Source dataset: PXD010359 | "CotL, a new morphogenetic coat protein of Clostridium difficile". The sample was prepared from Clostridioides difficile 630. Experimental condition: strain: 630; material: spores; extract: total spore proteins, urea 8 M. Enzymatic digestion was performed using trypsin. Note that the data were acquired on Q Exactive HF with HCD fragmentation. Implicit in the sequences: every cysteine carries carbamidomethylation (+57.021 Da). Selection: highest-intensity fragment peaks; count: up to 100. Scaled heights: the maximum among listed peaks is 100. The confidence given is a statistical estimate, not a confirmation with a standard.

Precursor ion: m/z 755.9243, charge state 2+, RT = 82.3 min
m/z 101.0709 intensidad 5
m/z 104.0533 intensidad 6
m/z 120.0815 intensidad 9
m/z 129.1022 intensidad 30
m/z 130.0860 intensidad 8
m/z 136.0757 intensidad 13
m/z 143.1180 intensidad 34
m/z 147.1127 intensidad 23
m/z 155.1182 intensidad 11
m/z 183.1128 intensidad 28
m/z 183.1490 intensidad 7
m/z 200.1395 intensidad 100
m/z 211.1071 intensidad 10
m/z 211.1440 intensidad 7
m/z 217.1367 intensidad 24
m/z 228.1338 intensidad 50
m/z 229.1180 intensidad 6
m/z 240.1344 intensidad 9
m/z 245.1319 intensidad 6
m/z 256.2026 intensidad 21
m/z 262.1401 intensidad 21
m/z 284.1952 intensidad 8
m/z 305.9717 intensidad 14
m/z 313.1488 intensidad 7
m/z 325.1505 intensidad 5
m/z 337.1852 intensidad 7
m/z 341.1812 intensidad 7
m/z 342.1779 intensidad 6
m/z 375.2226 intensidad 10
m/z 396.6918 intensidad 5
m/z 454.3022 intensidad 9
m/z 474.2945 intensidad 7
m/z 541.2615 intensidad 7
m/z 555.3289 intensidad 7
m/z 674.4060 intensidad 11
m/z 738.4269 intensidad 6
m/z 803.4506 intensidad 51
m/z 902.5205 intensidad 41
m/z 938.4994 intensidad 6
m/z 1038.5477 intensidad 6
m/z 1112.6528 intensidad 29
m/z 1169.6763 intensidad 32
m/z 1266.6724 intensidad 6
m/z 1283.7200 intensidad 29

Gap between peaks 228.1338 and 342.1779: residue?
The peaks are 114.0441 apart, matching asparagine (N) with residue mass 114.0429.

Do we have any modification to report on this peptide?
No modification to report.

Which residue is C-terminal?
It is lysine (K).

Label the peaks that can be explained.
mz,ion
147.1127,y1
262.1401,y2
375.2226,y3
474.2945,y4
674.4060,y6
803.4506,y7
902.5205,y8
1112.6528,y10
1169.6763,y11
1283.7200,y12
228.1338,b2
342.1779,b3
129.1022,y1-H2O
130.0860,y1-NH3
211.1071,b2-NH3
325.1505,b3-NH3
200.1395,a2
183.1490,internal PL-CO
211.1440,internal PL
229.1180,internal VE

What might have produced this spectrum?
NLNGPLVESLVIDK
Match probability: 0.99
Not ruled out: none close

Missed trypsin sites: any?
None present.